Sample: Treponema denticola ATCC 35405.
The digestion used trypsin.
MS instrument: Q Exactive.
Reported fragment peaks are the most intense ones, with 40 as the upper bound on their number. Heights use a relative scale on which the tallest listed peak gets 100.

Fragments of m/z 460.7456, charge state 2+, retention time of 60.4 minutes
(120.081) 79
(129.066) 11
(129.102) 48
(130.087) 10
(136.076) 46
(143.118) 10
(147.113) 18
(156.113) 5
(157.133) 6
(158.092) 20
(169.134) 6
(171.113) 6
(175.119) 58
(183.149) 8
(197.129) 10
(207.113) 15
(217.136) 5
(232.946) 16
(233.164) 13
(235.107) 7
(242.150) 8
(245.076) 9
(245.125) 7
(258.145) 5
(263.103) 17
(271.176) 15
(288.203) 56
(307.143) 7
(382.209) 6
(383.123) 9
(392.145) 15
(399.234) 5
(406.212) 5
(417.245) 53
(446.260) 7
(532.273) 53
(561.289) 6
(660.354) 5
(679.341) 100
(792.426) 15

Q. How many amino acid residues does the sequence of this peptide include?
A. A total of 8 residues.

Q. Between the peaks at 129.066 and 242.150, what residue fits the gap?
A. The observed gap, 113.084, agrees with the residue mass of leucine or isoleucine (L/I), 113.084.

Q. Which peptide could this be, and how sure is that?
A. GAIFDELR [0.99]

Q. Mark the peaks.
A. immonium F 120.081, b2 129.066, y1-NH3 158.092, y1 175.119, int. FD-CO 235.107, b3 242.150, int. DE 245.076, int. FD 263.103, y2-NH3 271.176, y2 288.203, int. FDE 392.145, y3-H2O 399.234, y3 417.245, y4 532.273, y5 679.341, y6 792.426